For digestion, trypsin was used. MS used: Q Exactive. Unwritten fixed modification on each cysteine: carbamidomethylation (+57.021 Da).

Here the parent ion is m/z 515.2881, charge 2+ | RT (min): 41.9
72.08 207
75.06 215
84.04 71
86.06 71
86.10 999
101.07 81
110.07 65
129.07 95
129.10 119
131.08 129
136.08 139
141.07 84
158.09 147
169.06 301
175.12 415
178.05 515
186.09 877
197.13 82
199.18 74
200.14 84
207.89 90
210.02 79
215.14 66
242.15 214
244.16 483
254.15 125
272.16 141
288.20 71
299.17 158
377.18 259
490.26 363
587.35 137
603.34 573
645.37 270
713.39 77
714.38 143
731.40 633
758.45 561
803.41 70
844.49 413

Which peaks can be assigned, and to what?
84.04 Imm-Q-NH3, 86.10 Imm-L/I, 101.07 Imm-Q, 158.09 a2, 169.06 b2-NH3, 175.12 y1, 186.09 b2, 242.15 QI internal, 299.17 b3, 377.18 y3, 490.26 y4, 603.34 y5, 713.39 y6-H2O, 714.38 y6-NH3, 731.40 y6, 844.49 y7

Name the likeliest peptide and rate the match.
GQIQLISDR
Probability: 99%

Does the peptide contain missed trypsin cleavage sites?
No missed cleavages.

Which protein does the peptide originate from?
Type VII secretion protein EccB (RAM_03645, A0A9R0U653), residues 452 to 460.

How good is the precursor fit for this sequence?
The error is +0.2 ppm relative to the theoretical m/z of 515.2880.

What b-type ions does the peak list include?
b2 and b3.